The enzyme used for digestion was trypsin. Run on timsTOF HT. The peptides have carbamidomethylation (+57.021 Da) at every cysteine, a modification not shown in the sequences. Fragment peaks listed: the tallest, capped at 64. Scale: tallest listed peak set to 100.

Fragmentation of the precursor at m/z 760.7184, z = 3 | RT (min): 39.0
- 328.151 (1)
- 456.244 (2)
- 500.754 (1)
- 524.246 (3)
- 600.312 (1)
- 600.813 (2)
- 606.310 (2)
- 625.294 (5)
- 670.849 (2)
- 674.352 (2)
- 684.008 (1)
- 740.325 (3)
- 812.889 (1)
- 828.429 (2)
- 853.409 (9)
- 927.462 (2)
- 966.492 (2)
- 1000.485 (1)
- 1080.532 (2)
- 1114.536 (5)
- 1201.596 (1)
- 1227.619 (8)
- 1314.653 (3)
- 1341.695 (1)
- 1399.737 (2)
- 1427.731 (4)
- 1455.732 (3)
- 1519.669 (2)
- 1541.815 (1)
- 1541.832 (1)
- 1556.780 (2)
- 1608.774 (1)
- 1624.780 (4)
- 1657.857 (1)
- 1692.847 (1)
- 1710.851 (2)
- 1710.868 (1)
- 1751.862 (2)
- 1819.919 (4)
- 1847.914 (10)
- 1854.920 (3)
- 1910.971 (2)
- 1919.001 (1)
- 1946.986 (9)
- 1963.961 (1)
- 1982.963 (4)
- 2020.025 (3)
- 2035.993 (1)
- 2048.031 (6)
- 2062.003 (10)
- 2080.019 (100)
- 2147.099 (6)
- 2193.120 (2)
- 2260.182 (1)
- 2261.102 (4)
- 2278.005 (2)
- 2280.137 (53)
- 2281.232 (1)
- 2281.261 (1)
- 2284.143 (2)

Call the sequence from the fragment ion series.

Neutral mass 2279.133 Da (precursor m/z 760.7184, 3+).

y ions read from the C-terminal end; the starting point is water plus a proton (19.018):
y 524.246: +505.228 = an unresolved gap
y 625.294: +101.048 = T
y 740.325: +115.031 = D
y 853.409: +113.084 = L/I
y 966.492: +113.083 = L/I
y 1080.532: +114.040 = N
y 1227.619: +147.087 = F
y 1624.780: +397.161 = an unresolved gap
y 1982.963: +358.183 = an unresolved gap
y 2080.019: +97.056 = P
y 2193.120: +113.101 = L/I
Whole peptide (MH+) minus the last y ion: 87.02 = S

Series: b; read from: N-terminus; start: a proton (1.007):
b 1314.653: +1313.646 = an unresolved gap
b 1427.731: +113.078 = L/I
b 1910.971: +483.240 = an unresolved gap
b 2048.031: +137.060 = H
b 2147.099: +99.068 = V
Interval from the last b ion to the full peptide (MH+ less H2O): 115.03 = D

b 1910.971 plus y 524.246 differs from the neutral mass plus two protons by 154.07 = a gap (could be G + P, in either order)

Reading, N- to C-terminus: SLP<358.183><397.161>FNLLDT<154.07>HVD (unresolved stretches are given as masses). L = Leu or Ile.

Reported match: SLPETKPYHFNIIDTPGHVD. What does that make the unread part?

The gap of 358.183 is ETK, calculated 358.185.
The gap of 397.161 is PYH, calculated 397.175.
The gap of 154.07 is PG, calculated 154.074.
Calculated mass 2279.122 Da; observed 2279.133 Da.

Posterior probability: 0.99
Peaks accounted for: 328.151 [int. PET]; 456.244 [int. PETK]; 524.246 [y5+]; 600.813 [b10++]; 625.294 [y6+]; 740.325 [y7+]; 812.889 [y14++]; 828.429 [b14++]; 853.409 [y8+]; 966.492 [y9+]; 1080.532 [y10+]; 1227.619 [y11+]; 1314.653 [b11+]; 1399.737 [a12+]; 1427.731 [b12+]; 1624.780 [y14+]; 1910.971 [b17+]; 1982.963 [y17+]; 2020.025 [a18+]; 2048.031 [b18+]; 2062.003 [y18-H2O+]; 2080.019 [y18+]; 2147.099 [b19+]; 2193.120 [y19+]; 2280.137 [prec+]